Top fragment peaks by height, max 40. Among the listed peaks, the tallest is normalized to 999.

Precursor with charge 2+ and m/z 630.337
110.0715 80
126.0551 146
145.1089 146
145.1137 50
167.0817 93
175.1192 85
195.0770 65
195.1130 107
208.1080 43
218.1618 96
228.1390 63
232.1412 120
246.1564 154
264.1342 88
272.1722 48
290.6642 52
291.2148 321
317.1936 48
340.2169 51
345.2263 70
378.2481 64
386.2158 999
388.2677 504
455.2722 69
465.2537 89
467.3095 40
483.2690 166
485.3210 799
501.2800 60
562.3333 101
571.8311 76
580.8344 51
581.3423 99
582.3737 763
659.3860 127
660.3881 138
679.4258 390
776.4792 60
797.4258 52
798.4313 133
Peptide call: [+144.1021]-TAS[+79.9663]PPPPPK[+144.1021] (confidence 0.99)
Mods: an iTRAQ 4-plex tag on the N-terminus, phosphorylation on S3 and an iTRAQ 4-plex tag on K9 | Calculated mass: 1258.6566 Da | Matched intensity: 71% | Backbone bonds with an ion: 8 of 8 | Organism: Mus musculus | Order not fixed by the main ion series: none
Identified fragments:
- 291.21: y1
- 388.27: y2
- 485.32: y3
- 582.37: y4
- 679.43: y5
- 340.22: y5 2+
- 776.48: y6
- 246.16: b1
- 317.19: b2
- 467.31: y3-H2O
- 386.22: b3-H3PO4
- 483.27: b4-H3PO4
- 218.16: a1
- 581.34: parent-H3PO4 2+
- 195.11: PP internal
- 145.11: whole tag

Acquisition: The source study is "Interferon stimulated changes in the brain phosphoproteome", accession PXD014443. The sample comes from Mus musculus. Experimental condition: material: primary astrocytes; extract: singly phosphorylated peptides; fraction: 2. Digestion was done with trypsin. MS used: Q Exactive.